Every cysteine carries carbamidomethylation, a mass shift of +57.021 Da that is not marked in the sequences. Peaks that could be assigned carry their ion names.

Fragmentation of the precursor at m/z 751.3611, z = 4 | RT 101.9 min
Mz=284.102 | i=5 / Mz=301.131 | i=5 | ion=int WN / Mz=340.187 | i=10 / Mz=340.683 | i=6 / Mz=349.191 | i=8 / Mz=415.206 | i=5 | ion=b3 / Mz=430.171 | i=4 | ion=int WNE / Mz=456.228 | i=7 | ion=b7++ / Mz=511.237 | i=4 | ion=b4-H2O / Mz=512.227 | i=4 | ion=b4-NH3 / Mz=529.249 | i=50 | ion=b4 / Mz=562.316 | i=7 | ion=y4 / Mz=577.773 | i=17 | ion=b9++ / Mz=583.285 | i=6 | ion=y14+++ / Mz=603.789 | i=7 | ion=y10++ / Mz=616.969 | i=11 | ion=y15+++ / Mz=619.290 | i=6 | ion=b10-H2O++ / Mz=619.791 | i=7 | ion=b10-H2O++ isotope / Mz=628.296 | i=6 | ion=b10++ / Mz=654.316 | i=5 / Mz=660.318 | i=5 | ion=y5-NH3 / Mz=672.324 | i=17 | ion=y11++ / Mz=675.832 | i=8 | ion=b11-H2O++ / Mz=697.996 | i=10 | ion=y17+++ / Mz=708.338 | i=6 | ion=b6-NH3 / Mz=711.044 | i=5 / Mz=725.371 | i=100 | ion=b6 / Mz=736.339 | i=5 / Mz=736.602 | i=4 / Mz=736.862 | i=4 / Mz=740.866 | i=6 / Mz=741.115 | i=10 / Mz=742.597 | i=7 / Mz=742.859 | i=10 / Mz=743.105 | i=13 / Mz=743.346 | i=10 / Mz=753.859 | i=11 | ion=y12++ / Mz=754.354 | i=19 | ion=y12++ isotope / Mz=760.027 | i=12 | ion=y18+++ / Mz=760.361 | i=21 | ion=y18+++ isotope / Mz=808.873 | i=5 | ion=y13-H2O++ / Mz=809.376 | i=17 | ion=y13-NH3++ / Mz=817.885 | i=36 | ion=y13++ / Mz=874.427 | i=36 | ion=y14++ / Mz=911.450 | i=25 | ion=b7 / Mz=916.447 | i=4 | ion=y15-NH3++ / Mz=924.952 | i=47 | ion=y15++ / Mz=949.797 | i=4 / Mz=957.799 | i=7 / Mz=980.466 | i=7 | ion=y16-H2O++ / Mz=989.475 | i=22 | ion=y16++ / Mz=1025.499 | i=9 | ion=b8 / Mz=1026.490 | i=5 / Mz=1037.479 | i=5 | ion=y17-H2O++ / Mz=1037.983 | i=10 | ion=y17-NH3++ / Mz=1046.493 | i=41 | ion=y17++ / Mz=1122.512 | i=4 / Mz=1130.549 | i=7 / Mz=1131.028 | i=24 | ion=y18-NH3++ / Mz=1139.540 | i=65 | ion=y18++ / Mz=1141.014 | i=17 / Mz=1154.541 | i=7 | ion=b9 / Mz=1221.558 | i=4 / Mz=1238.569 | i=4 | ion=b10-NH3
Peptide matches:
1. (carb)-NTRNPVWNETLQYHGITEEDMQRK: likely, 65%

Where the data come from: Source species: Mus musculus. The sample: run type: fraction series; strain: C57BL/6; material: cerebellum; extract: synaptosome fraction; treatment: DSSO cross-linking; fraction: SCX fraction 18. Digestion protease: trypsin. The spectra come from LTQ Orbitrap Elite, and fragmentation was by CID.